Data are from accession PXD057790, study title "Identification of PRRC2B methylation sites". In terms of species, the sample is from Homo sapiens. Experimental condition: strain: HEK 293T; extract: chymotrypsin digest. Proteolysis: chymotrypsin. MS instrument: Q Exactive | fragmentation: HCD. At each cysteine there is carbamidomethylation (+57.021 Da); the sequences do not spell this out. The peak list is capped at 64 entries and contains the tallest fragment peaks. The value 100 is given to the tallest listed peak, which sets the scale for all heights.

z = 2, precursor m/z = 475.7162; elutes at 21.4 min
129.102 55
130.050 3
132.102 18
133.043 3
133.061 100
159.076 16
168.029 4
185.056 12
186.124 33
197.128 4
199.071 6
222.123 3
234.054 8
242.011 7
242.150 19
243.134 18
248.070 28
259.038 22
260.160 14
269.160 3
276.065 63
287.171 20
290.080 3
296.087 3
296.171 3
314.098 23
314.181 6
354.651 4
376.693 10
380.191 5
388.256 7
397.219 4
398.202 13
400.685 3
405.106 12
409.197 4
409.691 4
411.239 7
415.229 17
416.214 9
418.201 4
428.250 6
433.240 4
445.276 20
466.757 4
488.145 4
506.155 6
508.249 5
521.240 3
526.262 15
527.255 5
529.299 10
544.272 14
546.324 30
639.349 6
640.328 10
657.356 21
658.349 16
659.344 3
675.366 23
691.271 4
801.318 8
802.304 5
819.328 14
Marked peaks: {"y1": 132.10, "y2": 260.16, "y3": 388.26, "y4": 445.28, "y5": 546.32, "y6": 675.37, "y7(2+)": 418.20, "b2": 276.07, "b3": 405.11, "b4": 506.16, "b6": 691.27, "b7": 819.33, "y2-H2O": 242.15, "y2-NH3": 243.13, "y4-NH3": 428.25, "y5-NH3": 529.30, "y6-H2O": 657.36, "y7-H2O(2+)": 409.20, "y7-NH3(2+)": 409.69, "b4-H2O": 488.15, "b7-H2O": 801.32, "b7-NH3": 802.30, "a2": 248.07, "internal TG": 159.08, "internal GK": 186.12, "internal TGK-H2O": 269.16, "internal TGK": 287.17, "internal CE": 290.08, "internal GKQ": 314.18, "internal TGKQ": 415.23, "internal ETGK": 416.21, "imm. C(cam)": 133.04}
Interpretation: DCETGKQL - 99%
Chemical formula: C37H63N11O16S
Explained intensity: 54%
Backbone bonds with an ion: 7 of 7
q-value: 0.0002
Species: Homo sapiens
Neutral mass: 949.418 Da